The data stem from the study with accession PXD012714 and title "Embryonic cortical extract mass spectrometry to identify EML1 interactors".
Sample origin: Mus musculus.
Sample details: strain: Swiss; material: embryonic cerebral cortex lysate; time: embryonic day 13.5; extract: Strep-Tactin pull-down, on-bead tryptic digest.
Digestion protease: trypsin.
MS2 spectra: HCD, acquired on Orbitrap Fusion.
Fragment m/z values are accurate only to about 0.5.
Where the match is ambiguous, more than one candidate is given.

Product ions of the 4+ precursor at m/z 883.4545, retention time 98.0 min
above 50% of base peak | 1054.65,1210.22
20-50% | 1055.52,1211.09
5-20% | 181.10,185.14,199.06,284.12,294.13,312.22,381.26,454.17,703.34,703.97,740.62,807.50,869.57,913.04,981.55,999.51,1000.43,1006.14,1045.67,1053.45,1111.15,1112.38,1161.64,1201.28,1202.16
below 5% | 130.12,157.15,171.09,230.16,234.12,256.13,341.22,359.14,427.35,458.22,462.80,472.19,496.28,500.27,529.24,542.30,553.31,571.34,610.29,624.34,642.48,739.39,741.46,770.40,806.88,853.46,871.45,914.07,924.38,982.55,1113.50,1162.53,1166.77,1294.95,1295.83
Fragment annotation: 234.12 [y(2) +SK]; 381.26 [y(3) +F]; 496.28 [y(4) +D]; 610.29 [y(5) +N]; 739.39 [y(6) +E]; 1053.45 [y(8) +WQ]; 913.04 [y(16)^2]; 1006.14 [y(17)^2 +W]; 1111.15 [y(19)^2 +LP]; 1161.64 [y(20)^2 +T]; 1210.22 [y(21)^2 +P]; 807.50 [y(21)^3]; 185.14 [b(2) +IA]; 359.14 [b(4) +SS]; 472.19 [b(5) +I]; 571.34 [b(6) +V]; 642.48 [b(7) +A]; 770.40 [b(8) +Q]; 871.45 [b(9) +T]; 999.51 [b(11) +AG]; 130.12 [y(1)-NH3]; 1201.28 [y(21)-H2O^2]; 341.22 [b(4)-H2O]; 454.17 [b(5)-H2O]; 553.31 [b(6)-H2O]; 624.34 [b(7)-H2O]; 853.46 [b(9)-H2O]; 981.55 [b(11)-H2O]; 157.15 [a(2)]; 703.34 [y(18)^3 or y(11)-H2O^2]; 1054.65 [y(18)^2 or b(22)^2]; 1000.43 [b(11) 13C]
Top candidate: IASSIVAQTAGIPTLPWSGSGLRVDWQENDFSK (confidence 0.99)
Modifications: none; Calculated mass: 3529.7841 Da; Matched intensity: 64%; Bond coverage: 19 of 32; From protein: Acetyl-CoA carboxylase 1 (Acaca, Q5SWU9); Position in protein: 243-275; Observed mass: 3529.789 Da